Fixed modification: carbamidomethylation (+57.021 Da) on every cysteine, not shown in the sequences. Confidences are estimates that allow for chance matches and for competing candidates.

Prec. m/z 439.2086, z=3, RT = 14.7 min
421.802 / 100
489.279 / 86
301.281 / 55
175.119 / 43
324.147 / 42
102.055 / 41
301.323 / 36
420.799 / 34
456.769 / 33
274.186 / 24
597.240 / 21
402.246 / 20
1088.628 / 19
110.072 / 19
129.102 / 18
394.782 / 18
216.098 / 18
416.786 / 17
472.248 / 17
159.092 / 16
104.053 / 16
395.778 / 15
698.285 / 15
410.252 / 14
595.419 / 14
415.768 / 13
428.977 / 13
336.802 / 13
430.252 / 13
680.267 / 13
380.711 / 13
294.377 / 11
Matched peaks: 102.06 -> immonium E, 110.07 -> immonium H, 159.09 -> immonium W, 175.12 -> y1, 274.19 -> y2, 324.15 -> b2, 402.25 -> y3, 472.25 -> y4-NH3, 489.28 -> y4, 597.24 -> b5, 698.29 -> b6
First choice: WHTGDTESQVR
Confidence: 99%
Monoisotopic mass: 1314.5953 Da
Bonds covered: 7 of 10
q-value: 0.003
Species: Homo sapiens
Neutral mass: 1314.604 Da
Cleavage: one end was not made by the enzyme

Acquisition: The sample is from Homo sapiens. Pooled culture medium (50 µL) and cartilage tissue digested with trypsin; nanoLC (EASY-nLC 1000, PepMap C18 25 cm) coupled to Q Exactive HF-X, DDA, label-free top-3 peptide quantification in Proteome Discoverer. The proteins underwent trypsin digestion. Peptides were fragmented with HCD and the spectra were recorded on Q Exactive HF-X.